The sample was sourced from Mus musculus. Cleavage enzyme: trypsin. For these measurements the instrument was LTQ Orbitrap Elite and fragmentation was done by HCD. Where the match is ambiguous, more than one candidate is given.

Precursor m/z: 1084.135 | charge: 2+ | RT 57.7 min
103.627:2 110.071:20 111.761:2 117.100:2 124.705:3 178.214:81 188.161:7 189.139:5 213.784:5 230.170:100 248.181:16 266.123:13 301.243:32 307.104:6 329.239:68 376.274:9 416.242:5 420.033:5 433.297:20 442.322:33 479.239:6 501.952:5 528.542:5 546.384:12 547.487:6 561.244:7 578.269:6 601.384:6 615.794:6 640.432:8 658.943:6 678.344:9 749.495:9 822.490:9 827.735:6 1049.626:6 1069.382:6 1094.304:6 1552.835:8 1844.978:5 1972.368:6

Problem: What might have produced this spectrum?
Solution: [TMT6plex]-VLPTHQNVVQFELGK[TMT6plex] (0.99)

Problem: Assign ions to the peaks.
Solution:
110.071  imm(H)
230.170  cleaved tag
301.243  a1
329.239  b1
376.274  y1
433.297  y2
442.322  b2
479.239  internal-HQNV
546.384  y3
578.269  internal-PTHQN
640.432  b4
822.490  y5
1049.626  y7